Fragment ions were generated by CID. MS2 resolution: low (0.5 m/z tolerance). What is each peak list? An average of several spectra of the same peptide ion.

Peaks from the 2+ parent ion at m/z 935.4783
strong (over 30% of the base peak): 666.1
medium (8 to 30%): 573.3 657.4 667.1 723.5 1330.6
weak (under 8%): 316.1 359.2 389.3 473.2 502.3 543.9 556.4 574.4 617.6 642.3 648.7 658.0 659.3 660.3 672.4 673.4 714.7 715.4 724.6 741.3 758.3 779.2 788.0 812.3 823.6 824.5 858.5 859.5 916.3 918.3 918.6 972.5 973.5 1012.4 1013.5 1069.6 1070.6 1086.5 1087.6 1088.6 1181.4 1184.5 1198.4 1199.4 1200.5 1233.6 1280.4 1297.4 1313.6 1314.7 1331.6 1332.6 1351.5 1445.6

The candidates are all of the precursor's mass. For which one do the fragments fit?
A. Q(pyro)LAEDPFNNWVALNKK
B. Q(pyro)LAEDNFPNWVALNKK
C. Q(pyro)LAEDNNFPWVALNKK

The peptide is Q(pyro)LAEDPFNNWVALNKK (A). Matched b and y ion counts: 19 for A, 16 for B and 14 for C.

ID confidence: 99%
Fragment assignments:
666.1 → y11²⁺
573.3 → y5
723.5 → y12²⁺
1330.6 → y11
1198.4 → b10
1086.5 → y9
1331.6 → y11 iso1
672.4 → y6
858.5 → y7
1199.4 → b10 iso1
972.5 → y8
1087.6 → y9 iso1
823.6 → y14²⁺
389.3 → y3
502.3 → y4
1313.6 → y11-NH3
574.4 → y5 iso1
1069.6 → y9-NH3
1012.4 → b9
859.5 → y7 iso1
973.5 → y8 iso1
673.4 → y6 iso1
1314.7 → y11-NH3 iso1
1070.6 → y9-NH3 iso1
1013.5 → b9 iso1